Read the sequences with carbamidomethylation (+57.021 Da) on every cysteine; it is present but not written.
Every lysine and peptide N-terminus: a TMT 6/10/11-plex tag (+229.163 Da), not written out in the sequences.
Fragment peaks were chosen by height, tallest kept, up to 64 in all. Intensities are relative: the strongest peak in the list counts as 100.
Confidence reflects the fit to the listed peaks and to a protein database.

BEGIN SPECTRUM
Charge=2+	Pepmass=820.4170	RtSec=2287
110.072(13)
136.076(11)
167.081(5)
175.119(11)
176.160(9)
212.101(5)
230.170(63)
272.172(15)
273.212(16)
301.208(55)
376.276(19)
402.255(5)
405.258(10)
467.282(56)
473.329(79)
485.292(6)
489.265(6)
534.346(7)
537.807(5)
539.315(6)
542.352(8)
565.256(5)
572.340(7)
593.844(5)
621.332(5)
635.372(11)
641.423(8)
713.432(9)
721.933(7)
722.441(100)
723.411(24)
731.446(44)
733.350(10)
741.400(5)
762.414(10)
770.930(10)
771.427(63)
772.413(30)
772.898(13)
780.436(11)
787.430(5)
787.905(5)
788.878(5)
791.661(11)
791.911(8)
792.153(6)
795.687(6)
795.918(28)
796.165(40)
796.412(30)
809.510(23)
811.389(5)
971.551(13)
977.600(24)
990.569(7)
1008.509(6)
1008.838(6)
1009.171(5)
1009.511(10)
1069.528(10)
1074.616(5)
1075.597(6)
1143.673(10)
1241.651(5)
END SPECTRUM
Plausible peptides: {"APS[Phospho]PAPAVS[Phospho]PK": "secure"}
Formula: C62[13C]8H118N14[15N]2O24P2
Theoretical neutral mass: 1638.8189 Da
Matched intensity: 44%
Protein match: Splicing factor, arginine/serine-rich 19 (Scaf1, Q5U4C3)
Measured neutral mass: 1638.819 Da
Residues the ladder does not order: P2-S3, P4-A5, P6-S9
Fragment matches: 376.276 (y1), 473.329 (y2), 301.208 (b1), 565.256 (b3), 733.350 (b5), 542.352 (y3-H3PO4), 641.423 (y4-H3PO4), 809.510 (y6-H3PO4), 405.258 (y6-H3PO4++), 977.600 (y8-H3PO4), 1241.651 (y10-H3PO4), 621.332 (y10-H3PO4++), 467.282 (b3-H3PO4), 635.372 (b5-H3PO4), 1069.528 (b9-H3PO4), 273.212 (a1), 771.427 (p-H3PO4++), 230.170 (intact tag)

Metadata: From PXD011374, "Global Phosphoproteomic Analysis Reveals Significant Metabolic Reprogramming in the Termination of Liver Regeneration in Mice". Sample organism: Mus musculus. Conditions of this sample: material: liver; extract: phosphopeptides (IMAC enrichment). The protein sample was treated with trypsin for digestion. Instrument = Q Exactive Plus; fragmentation = HCD.